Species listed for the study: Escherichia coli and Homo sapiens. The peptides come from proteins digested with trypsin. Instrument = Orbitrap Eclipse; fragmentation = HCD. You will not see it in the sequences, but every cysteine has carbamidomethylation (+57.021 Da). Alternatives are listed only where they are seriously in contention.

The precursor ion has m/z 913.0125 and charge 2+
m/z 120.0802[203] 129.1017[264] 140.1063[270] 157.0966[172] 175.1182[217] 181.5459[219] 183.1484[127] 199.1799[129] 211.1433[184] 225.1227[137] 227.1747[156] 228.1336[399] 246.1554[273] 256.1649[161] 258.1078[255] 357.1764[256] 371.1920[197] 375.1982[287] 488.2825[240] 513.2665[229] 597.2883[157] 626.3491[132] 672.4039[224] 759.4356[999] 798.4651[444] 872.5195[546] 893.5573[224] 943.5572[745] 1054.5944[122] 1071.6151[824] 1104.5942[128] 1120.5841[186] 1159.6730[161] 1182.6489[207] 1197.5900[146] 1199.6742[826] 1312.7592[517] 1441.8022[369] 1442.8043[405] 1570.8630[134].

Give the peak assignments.
175.1182 [y(1) +R] | 246.1554 [y(2) +A] | 375.1982 [y(3) +E] | 488.2825 [y(4) +L] | 672.4039 [y(5) +K[+56.0262]] | 759.4356 [y(6) +S] | 872.5195 [y(7) +I] | 943.5572 [y(8) +A] | 1071.6151 [y(9) +Q] | 1199.6742 [y(10) +Q] | 1312.7592 [y(11) +L] | 1441.8022 [y(12) +E] | 157.0966 [b(2) +GV] | 256.1649 [b(3) +V] | 513.2665 [b(5) +QE] | 626.3491 [b(6) +L] | 1054.5944 [y(9)-NH3] | 1182.6489 [y(10)-NH3] | 129.1017 [a(2)] | 228.1336 [internal VQ] | 258.1078 [internal QE] | 357.1764 [internal VQE] | 371.1920 [internal QEL] | 1442.8043 [y(12)+i]

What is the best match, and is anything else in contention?
GVVQELQQAISK[+56.0262]LEAR
Estimated confidence: 90%
Could also be: none in contention

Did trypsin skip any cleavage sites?
No missed cleavages.

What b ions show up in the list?
b2, b3, b5 and b6.

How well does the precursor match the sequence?
Calculated m/z: 913.0125; error: 0.0 ppm.